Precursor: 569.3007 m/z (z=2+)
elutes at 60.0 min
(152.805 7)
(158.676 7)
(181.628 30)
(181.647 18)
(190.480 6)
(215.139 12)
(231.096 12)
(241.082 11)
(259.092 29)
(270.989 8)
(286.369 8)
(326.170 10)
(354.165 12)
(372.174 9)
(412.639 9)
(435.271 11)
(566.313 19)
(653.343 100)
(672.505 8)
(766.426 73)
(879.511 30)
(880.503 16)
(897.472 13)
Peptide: EEILSMIFR - confident
PTMs: none; Calculated mass: 1136.5900 Da; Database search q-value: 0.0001; Source protein: Epsin-3 (ENT3, P47160); Organism: Saccharomyces cerevisiae; Observed mass: 1136.587 Da; Stretches of unproven order: I7-R9
Assignments: a(2) 231.10 | b(2)-H2O 241.08 | b(2) 259.09 | b(3)-H2O 354.17 | b(3) 372.17 | y(3) 435.27 | y(4) 566.31 | y(5) 653.34 | y(6) 766.43 | y(7) 879.51

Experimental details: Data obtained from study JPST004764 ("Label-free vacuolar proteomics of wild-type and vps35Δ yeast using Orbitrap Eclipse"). The sample derives from Saccharomyces cerevisiae. The sample: strain: BY4741; material: isolated vacuoles; genotype: vps35 deletion; time: stationary phase. Proteins were proteolysed with trypsin. Fragment spectra were generated by HCD and measured on Orbitrap Eclipse.